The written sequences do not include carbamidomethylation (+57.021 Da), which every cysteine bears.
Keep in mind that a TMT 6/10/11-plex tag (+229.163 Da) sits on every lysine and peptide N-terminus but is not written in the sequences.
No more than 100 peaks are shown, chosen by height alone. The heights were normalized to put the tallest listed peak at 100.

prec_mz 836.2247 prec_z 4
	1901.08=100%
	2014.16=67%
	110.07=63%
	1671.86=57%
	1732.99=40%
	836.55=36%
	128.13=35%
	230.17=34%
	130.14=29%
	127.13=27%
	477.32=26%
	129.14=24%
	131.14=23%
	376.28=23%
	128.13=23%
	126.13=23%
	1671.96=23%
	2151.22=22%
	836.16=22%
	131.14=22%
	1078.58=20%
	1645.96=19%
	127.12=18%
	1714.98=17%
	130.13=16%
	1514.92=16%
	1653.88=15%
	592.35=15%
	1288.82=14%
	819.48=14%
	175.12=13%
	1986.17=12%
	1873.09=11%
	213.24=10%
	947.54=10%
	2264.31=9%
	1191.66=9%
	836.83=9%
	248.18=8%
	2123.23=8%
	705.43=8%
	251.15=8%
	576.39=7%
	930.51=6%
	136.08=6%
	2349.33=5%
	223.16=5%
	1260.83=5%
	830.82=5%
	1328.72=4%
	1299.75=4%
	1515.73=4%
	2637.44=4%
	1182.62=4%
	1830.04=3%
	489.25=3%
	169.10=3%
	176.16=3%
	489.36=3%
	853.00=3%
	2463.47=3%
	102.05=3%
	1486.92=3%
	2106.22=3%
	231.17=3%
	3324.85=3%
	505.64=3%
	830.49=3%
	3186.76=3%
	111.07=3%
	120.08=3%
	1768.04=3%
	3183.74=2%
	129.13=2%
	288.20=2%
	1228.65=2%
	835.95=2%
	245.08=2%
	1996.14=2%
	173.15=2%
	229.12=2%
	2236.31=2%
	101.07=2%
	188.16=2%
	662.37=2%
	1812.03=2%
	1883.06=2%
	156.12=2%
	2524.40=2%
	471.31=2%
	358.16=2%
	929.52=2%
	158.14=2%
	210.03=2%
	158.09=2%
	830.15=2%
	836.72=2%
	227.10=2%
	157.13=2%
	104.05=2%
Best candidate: KKESQPEMSPALHLMQNLDTK (99%)
Modified residues: only the fixed ones
Calculated monoisotopic mass: 3340.8658 Da
Precursor error: +1.2 ppm
Bond coverage: 15 of 20
From protein: Beta/gamma crystallin domain-containing protein 1 (CRYBG1, Q9Y4K1)
Order not fixed by the main ion series: K1-Q5, P6-E7
Peak identities: 1901.08 b11 | 2014.16 b12 | 110.07 imm. H | 1732.99 b9 | 128.13 reporter | 230.17 cleaved tag | 130.14 reporter | 127.13 reporter | 477.32 y2 | 129.14 reporter | 131.14 reporter | 376.28 y1 | 128.13 reporter | 126.13 reporter | 2151.22 b13 | 131.14 reporter | 1078.58 y7 | 1645.96 b8 | 127.12 reporter | 1714.98 b9-18 | 130.13 reporter | 1514.92 b7 | 592.35 y3 | 1288.82 b5 | 819.48 y5 | 1986.17 a12 | 1873.09 a11 | 947.54 y6 | 2264.31 b14 | 1191.66 y8 | 2123.23 a13 | 705.43 y4 | 251.15 int LH | 930.51 y6-17 | 223.16 int LH-28 | 1260.83 a5 | 1328.72 y9 | 2637.44 b17 | 1830.04 b10 | 169.10 int PA | 102.05 imm. E | 1486.92 a7 | 231.17 cleaved tag iso1 | 505.64 b7^3+ | 111.07 imm. H iso1 | 129.13 reporter | 1996.14 b12-18 | 229.12 int LD | 2236.31 a14 | 101.07 imm. Q | 1812.03 b10-18 | 1883.06 b11-18 | 929.52 y6-18 | 227.10 int PE | 104.05 imm. M

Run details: Species sampled: Homo sapiens. The sample: material: esophageal biopsy; multiplexed: Barrett's esophagus, paired adjacent normal and non-Barrett's control biopsies. Enzyme used for proteolysis: trypsin. The measurements were made on Q Exactive HF-X. The peak lists were processed by MaxQuant, which moves fragments of known charge to their 1+ m/z.